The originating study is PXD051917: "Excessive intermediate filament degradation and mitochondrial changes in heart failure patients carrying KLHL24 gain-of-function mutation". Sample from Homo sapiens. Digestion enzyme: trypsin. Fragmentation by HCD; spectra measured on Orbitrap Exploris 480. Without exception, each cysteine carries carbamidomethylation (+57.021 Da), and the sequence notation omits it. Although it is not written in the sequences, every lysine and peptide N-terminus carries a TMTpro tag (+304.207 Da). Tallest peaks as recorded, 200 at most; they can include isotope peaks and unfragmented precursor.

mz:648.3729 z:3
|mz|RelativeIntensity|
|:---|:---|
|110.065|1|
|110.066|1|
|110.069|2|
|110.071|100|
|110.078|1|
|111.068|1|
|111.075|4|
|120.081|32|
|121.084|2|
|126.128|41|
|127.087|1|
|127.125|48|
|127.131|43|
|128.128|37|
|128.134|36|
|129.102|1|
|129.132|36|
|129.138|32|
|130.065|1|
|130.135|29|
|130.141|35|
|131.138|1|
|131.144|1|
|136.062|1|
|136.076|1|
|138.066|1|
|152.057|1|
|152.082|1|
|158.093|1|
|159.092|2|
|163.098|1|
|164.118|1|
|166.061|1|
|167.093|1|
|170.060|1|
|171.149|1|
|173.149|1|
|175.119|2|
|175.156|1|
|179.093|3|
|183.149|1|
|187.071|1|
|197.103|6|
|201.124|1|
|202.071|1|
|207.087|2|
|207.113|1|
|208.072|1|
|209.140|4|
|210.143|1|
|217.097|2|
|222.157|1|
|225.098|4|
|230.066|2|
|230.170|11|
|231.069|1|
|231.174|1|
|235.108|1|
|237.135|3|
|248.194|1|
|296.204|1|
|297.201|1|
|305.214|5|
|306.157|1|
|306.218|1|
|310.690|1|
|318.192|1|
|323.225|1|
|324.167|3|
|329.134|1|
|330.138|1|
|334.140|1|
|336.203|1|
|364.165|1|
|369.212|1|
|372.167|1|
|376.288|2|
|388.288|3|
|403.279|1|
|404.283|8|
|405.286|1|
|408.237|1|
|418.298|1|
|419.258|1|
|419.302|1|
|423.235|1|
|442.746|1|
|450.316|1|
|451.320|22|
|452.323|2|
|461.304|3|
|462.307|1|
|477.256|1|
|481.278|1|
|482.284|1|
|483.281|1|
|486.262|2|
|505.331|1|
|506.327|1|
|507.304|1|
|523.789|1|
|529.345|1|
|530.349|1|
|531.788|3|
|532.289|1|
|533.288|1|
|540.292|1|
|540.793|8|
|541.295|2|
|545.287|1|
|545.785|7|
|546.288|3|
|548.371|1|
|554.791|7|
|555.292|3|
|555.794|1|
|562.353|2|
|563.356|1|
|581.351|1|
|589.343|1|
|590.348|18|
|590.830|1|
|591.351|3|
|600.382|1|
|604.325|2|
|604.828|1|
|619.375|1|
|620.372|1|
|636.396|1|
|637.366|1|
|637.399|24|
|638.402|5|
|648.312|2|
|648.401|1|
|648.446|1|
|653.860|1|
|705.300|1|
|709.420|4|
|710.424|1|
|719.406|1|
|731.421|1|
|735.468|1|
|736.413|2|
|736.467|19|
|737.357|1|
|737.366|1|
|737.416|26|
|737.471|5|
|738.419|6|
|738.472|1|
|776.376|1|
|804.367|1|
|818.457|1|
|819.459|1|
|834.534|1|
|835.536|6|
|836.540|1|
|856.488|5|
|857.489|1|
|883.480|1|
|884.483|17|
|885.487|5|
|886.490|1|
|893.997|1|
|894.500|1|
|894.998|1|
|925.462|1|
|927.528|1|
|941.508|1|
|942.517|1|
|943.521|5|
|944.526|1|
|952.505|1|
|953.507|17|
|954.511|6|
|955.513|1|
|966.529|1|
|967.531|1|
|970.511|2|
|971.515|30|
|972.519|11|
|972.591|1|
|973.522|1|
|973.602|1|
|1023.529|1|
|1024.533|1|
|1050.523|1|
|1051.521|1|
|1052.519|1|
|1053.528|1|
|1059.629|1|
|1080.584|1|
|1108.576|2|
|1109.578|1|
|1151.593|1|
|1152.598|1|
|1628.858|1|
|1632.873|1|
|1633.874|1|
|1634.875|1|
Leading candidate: VGEFFSHVVWK, probability 99%
Monoisotopic mass: 1942.0962 Da
Share of listed intensity explained: 87%
Bond coverage: 10 of 10
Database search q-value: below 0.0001
From protein: Phosphatidylinositol-3-phosphatase SAC1 (SACM1L, Q9NTJ5)
Protein positions: 81-91
Measured neutral mass: 1942.097 Da
Identified fragments: 451.320: y1, 637.399: y2, 736.467: y3, 835.536: y4, 972.591: y5, 1059.629: y6, 404.283: b1, 461.304: b2, 590.348: b3, 737.416: b4, 884.483: b5, 971.515: b6, 1108.576: b7, 554.791: b7++, 604.325: b8++, 653.860: b9++, 620.372: y2-NH3, 310.690: y2-NH3++, 719.406: b4-H2O, 953.507: b6-H2O, 545.785: b7-H2O++, 376.288: a1, 562.353: a3, 709.420: a4, 856.488: a5, 943.521: a6, 1080.584: a7, 187.071: internal GE, 197.103: internal SH-CO, 207.087: internal SH-H2O, 207.113: internal FS-CO, 209.140: internal HV-CO, 217.097: internal FS-H2O, 225.098: internal SH, 235.108: internal FS, 237.135: internal HV, 306.157: internal SHV-H2O, 324.167: internal SHV, 334.140: internal GEF, 336.203: internal HVV, 372.167: internal FSH, 423.235: internal SHVV, 110.071: H immonium, 120.081: F immonium, 159.092: W immonium, 305.214: tag ion, 126.128: reporter, 127.125: reporter, 127.131: reporter, 128.128: reporter, 128.134: reporter, 129.132: reporter, 129.138: reporter, 130.135: reporter, 130.141: reporter, 131.138: reporter, 131.144: reporter, 111.075: H immonium 13C, 121.084: F immonium 13C, 210.143: internal HV-CO 13C, 306.218: tag ion 13C, 405.286: b1 13C, 452.323: y1 13C, 462.307: b2 13C, 546.288: b7-H2O++ 13C, 555.292: b7++ 13C, 555.794: b7++ 13C2, 563.356: a3 13C, 591.351: b3 13C, 604.828: b8++ 13C, 638.402: y2 13C, 710.424: a4 13C, 738.419: b4 13C, 836.540: y4 13C, 857.489: a5 13C, 885.487: b5 13C, 886.490: b5 13C2, 944.526: a6 13C, 954.511: b6-H2O 13C, 955.513: b6-H2O 13C2, 972.519: b6 13C, 973.522: b6 13C2, 973.602: y5 13C, 1109.578: b7 13C